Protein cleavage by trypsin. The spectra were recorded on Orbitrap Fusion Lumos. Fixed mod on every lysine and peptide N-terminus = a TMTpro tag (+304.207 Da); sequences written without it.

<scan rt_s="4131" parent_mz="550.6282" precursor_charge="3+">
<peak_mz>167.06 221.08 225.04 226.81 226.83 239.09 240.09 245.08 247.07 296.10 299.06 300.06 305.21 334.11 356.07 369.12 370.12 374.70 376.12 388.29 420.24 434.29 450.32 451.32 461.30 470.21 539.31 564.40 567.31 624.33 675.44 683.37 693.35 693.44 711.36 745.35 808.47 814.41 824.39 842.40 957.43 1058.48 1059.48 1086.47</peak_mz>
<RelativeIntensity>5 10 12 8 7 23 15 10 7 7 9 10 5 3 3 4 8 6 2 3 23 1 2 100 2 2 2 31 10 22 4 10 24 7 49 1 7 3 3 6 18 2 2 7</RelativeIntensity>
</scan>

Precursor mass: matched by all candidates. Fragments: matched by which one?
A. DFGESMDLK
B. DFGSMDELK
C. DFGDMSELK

(B)
Matched b and y ions by option: 6 for A, 11 for B and 8 for C.

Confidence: very high
Ions assigned:
* 245.08 = int DE
* 247.07 = int MD
* 305.21 = cleaved tag
* 334.11 = int SMD
* 376.12 = int MDE
* 420.24 = b1
* 434.29 = y1-NH3
* 451.32 = y1
* 539.31 = a2
* 564.40 = y2
* 567.31 = b2
* 624.33 = b3
* 675.44 = y3-H2O
* 683.37 = a4
* 693.35 = b4-H2O
* 693.44 = y3
* 711.36 = b4
* 808.47 = y4
* 814.41 = a5
* 824.39 = b5-H2O
* 842.40 = b5
* 957.43 = b6
* 1058.48 = a7
* 1059.48 = a7 iso1
* 1086.47 = b7